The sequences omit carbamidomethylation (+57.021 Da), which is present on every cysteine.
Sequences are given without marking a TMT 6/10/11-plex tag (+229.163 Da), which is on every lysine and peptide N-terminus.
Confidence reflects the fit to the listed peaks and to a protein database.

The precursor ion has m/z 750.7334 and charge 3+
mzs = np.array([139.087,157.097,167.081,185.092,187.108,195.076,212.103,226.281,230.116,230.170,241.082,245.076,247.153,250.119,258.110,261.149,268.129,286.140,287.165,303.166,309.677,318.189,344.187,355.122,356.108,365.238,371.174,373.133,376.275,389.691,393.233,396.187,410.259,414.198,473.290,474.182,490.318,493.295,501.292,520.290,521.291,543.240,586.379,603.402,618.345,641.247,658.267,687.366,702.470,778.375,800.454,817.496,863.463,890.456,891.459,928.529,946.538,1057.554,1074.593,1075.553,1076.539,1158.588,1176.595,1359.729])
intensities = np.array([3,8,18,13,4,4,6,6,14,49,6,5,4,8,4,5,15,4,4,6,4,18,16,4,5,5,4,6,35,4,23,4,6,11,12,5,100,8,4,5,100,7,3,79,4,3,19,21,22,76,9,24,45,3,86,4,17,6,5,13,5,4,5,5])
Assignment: YQPCLPSTQEDVINK (firm)
Elemental formula: C93[13C]8H162N22[15N]2O31S
Bond coverage: 12 of 14
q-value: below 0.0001
Protein: Elongation factor G, mitochondrial (GFM1, Q96RP9)
Residues: 720-734
Species: Homo sapiens
Measured neutral mass: 2249.178 Da
Stretches of unproven order: P6-T8
Ion assignments: 490.318 y2 | 521.291 b2 | 891.459 b5 | 603.402 y3 | 778.375 b4 | 230.170 whole tag | 863.463 a5 | 376.275 y1 | 817.496 y5 | 393.233 b1 | 702.470 y4 | 658.267 internal PSTQED | 167.081 internal PS-18 | 946.538 y6 | 268.129 internal PST-18 | 185.092 internal PS | 473.290 y2-17 | 414.198 internal PSTQ | 493.295 a2 | 157.097 internal PS-28 | 543.240 internal PSTQE | 373.133 internal QED | 1176.595 b8 | 474.182 internal TQED | 245.076 internal ED | 1074.593 y7 | 365.238 a1 | 1359.729 y10 | 618.345 b3 | 355.122 internal QED-18 | 1158.588 b8-18 | 371.174 internal PCL | 928.529 y6-18 | 286.140 internal PST | 258.110 internal QE | 586.379 y3-17

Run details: The sample was taken from Homo sapiens. Sample details: strain: SaOS-2; material: osteosarcoma cells; tmt mix: MST4 overexpression and empty vector control, three replicates each. The digest was prepared with trypsin. Instrument: Orbitrap Fusion, HCD.